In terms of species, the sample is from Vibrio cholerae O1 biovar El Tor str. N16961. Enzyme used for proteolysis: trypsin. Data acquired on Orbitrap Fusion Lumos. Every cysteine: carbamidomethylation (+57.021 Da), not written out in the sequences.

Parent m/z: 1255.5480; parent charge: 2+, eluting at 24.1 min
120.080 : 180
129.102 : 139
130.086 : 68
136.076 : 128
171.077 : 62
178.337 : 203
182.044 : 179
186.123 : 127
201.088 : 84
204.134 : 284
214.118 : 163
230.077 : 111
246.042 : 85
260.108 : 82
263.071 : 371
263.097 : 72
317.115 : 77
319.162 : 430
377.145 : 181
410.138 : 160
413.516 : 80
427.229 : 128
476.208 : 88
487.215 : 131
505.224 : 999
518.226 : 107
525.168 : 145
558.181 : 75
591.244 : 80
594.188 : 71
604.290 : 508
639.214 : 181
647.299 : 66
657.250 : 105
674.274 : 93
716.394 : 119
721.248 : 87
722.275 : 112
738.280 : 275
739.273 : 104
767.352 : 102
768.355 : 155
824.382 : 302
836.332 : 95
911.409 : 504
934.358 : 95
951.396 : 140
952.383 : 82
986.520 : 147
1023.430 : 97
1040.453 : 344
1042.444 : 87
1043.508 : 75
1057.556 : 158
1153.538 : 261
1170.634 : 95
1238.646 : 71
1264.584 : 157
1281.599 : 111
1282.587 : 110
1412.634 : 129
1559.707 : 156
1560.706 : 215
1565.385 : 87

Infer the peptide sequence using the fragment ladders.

Precursor record: m/z 1255.5480 | charge 2+ | neutral mass 2509.081 Da.

y series, C-terminal residue first, counted from water plus a proton (19.018):
y2 204.134: +185.116 = a mass that would fit G + K
y3 319.162: +115.028 = D
y? 505.224: +186.062 = a mass that would fit W, or A + D, or E + G
y? 604.290: +99.066 = V
y? 767.352: +163.062 = Y
y? 824.382: +57.030 = G
y? 911.409: +87.027 = S
y? 1040.453: +129.044 = E
y? 1153.538: +113.085 = L/I
y? 1281.599: +128.061 = Q
y? 1412.634: +131.035 = M
y? 1559.707: +147.073 = F
The gap from the last y ion to the whole peptide (MH+) is 950.38, which corresponds to an open gap

b fragments, read from the N-terminus, starting with one proton (1.007):
b2 263.071: +262.064 = a mass that would fit D + M(+15.99), or M + M
b3 410.138: +147.067 = F
b4 525.168: +115.030 = D
b5 639.214: +114.046 = N
b6 738.280: +99.066 = V
b8 951.396: +213.116 = a mass that would fit G + R, or N + V

Reading, N- to C-terminus: [gap 262.064]FDNV[gap 213.116]FMQLESGYV[gap 186.062]D[gap 185.116] (unresolved stretches are given as masses). Mass does not tell L from I, so L stands for either.

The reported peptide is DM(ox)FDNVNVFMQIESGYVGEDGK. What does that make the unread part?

262.064 = DM(ox) (calculated 262.062)
213.116 = NV (calculated 213.111)
186.062 = GE (calculated 186.064)
185.116 = GK (calculated 185.116)
The peptide's calculated mass is 2509.078 Da.

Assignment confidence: 99%
Identified fragments:
imm F: 120.080
y1-H2O+: 129.102
y1-NH3+: 130.086
imm Y: 136.076
y2-H2O+: 186.123
y2+: 204.134
int(NV): 214.118
int(DN): 230.077
int(MQ): 260.108
b2+: 263.071
y3+: 319.162
int(FDN): 377.145
b3+: 410.138
int(NVNV): 427.229
y5-H2O+: 487.215
y5+: 505.224
b4+: 525.168
y6+: 604.290
b5+: 639.214
b6-CH4SO+: 674.274
b6-NH3+: 721.248
b6+: 738.280
y7+: 767.352
y8+: 824.382
y9+: 911.409
b8-NH3+: 934.358
b8+: 951.396
y10-NH3+: 1023.430
y10+: 1040.453
y11+: 1153.538
y12-NH3+: 1264.584
y12+: 1281.599
y13+: 1412.634
y14+: 1559.707
y14+ isotope: 1560.706